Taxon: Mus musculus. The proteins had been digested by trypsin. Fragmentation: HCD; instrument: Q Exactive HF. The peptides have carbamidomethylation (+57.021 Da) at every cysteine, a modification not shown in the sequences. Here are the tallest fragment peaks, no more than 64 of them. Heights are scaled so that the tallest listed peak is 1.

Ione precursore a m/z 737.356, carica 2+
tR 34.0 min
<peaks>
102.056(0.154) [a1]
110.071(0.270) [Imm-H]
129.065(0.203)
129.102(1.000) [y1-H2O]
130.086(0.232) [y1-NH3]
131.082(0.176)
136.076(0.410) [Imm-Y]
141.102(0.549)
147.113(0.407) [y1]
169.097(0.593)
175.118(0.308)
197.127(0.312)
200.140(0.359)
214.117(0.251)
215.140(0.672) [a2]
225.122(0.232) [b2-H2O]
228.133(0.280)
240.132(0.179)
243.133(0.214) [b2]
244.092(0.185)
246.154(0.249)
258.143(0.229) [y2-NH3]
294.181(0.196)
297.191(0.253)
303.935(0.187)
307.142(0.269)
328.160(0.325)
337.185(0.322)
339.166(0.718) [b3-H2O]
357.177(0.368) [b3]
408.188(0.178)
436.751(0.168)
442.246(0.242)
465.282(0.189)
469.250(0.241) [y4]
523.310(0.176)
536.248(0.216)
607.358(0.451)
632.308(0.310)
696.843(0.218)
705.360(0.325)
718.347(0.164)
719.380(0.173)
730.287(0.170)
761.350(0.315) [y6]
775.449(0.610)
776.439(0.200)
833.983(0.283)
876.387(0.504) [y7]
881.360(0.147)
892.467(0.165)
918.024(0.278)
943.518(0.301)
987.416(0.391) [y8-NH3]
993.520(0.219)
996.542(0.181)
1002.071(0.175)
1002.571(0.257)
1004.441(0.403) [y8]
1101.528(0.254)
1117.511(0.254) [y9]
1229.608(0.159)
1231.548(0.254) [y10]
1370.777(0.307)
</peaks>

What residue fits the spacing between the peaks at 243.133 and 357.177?
The two peaks differ by 114.044; this matches asparagine (N), residue mass 114.043.

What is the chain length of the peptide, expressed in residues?
12 amino acid residues.

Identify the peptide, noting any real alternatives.
EINLQDYEGHQK
Confidence in the match: very likely, 90%

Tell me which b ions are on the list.
b2 and b3.

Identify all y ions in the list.
y1, y4, y6, y7, y8, y9 and y10.

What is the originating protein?
Fibrinogen alpha chain (Fga, E9PV24), residues 192 to 203 (shared; other genes: 1).

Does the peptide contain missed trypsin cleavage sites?
None were missed.